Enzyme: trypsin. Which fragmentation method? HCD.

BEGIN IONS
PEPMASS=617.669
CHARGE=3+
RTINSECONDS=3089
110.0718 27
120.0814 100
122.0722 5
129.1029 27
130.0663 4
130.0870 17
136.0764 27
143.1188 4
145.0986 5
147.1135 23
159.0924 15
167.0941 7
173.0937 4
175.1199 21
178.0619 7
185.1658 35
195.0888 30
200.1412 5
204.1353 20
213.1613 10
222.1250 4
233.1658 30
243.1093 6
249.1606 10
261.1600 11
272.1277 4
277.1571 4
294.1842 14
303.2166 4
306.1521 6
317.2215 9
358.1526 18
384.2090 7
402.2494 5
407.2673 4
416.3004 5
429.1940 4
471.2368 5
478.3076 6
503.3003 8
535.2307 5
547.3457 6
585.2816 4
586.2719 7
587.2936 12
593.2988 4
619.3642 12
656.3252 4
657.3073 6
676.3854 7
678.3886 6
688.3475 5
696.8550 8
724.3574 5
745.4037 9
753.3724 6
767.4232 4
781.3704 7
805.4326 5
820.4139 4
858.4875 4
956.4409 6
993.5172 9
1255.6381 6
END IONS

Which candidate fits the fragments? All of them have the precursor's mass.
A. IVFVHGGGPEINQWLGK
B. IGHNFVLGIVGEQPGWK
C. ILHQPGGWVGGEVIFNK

Result: A, IVFVHGGGPEINQWLGK. Matched b and y ion counts: 11 for A, 1 for B and 2 for C.

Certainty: very high, 99%
Fragment ions: 110.07: imm H; 120.08: imm F; 129.10: y1-H2O; 130.09: y1-NH3; 147.11: y1; 159.09: imm W; 167.09: internal HG-CO; 185.17: a2; 195.09: internal HG; 204.14: y2; 213.16: b2; 243.11: internal NQ; 317.22: y3; 503.30: y4; 688.35: y13-NH3++; 696.86: y13++; 745.40: y6; 767.42: b8; 858.49: y7; 993.52: b10; 1255.64: y12